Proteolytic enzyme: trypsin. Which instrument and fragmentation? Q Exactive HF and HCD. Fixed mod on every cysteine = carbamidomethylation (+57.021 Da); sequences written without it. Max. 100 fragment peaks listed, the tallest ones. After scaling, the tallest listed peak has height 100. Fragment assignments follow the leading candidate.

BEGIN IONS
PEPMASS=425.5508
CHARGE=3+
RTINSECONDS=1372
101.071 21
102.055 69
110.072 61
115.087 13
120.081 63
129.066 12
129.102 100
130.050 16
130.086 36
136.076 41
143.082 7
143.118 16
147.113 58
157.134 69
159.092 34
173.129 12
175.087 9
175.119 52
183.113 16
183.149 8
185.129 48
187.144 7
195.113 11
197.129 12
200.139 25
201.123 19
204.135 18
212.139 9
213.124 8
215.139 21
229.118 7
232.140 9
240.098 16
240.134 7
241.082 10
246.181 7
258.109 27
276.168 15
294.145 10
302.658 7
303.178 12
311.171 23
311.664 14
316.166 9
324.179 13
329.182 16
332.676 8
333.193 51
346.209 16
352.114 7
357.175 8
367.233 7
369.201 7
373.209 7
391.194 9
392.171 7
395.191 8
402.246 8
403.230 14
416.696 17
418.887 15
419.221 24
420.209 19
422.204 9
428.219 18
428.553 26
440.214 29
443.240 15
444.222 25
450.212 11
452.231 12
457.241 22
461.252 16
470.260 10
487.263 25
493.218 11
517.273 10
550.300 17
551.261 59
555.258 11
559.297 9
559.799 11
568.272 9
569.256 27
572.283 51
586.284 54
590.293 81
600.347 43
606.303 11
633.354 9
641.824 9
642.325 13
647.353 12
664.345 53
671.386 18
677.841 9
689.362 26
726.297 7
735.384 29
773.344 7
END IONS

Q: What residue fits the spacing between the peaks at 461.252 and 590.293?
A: It works out to 129.041, which fits glutamate (E) (residue mass 129.043).

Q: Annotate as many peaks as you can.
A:
y1 147.11
y2 333.19
y3 461.25
y4 590.29
y5 689.36
b2 200.14
b3 329.18
b4 457.24
b5 586.28
y1-H2O 129.10
y1-NH3 130.09
y2-NH3 316.17
y3-H2O 443.24
y3-NH3 444.22
y4-H2O 572.28
b2-NH3 183.11
b3-H2O 311.17
b4-NH3 440.21
b5-H2O 568.27
b5-NH3 569.26
internal-QEV 357.18
immonium Q 101.07
immonium E 102.06
immonium W 159.09

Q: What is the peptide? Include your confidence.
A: KAEQEVEQWK
Certainty: 99%
Runners-up: n/a

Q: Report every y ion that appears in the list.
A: y1, y2, y3, y4 and y5.

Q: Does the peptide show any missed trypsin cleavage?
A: Yes, 1; the enzyme did not cut after K1.